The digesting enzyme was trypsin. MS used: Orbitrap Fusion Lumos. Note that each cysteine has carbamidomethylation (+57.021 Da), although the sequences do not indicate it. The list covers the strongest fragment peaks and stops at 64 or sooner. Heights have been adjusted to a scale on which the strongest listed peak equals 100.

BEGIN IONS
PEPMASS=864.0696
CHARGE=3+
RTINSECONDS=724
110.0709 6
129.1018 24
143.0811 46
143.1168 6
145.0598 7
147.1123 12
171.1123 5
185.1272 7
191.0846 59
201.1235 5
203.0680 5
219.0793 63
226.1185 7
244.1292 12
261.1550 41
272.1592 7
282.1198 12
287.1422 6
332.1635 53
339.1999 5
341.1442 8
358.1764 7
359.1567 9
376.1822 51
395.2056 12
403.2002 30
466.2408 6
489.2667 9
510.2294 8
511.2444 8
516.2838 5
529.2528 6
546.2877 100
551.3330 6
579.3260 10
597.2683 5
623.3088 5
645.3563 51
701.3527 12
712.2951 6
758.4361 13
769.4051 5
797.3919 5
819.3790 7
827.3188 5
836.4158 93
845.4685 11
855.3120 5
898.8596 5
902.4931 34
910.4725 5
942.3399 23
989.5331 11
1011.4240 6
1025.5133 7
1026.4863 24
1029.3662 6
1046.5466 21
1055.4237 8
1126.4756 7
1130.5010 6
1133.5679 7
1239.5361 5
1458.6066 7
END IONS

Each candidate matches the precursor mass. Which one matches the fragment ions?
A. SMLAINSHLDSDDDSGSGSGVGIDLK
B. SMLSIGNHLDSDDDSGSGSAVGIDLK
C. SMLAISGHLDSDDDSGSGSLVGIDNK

Chosen: C (SMLAISGHLDSDDDSGSGSLVGIDNK).

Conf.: 0.99
What each peak is:
- 110.0709: imm H
- 129.1018: y1-H2O
- 143.1168: GI-CO internal
- 145.0598: SG internal
- 147.1123: y1
- 171.1123: GI internal
- 185.1272: LA internal
- 191.0846: a2
- 201.1235: IS internal
- 203.0680: DS internal
- 219.0793: b2
- 244.1292: y2-NH3
- 261.1550: y2
- 272.1592: AIS internal
- 282.1198: SGH internal
- 332.1635: b3
- 359.1567: y3-NH3
- 376.1822: y3
- 395.2056: ISGH internal
- 403.2002: b4
- 489.2667: y4
- 516.2838: b5
- 546.2877: y5
- 645.3563: y6
- 758.4361: y7
- 769.4051: a8
- 797.3919: b8
- 845.4685: y8
- 902.4931: y9
- 910.4725: b9
- 989.5331: y10
- 1025.5133: b10
- 1046.5466: y11
- 1133.5679: y12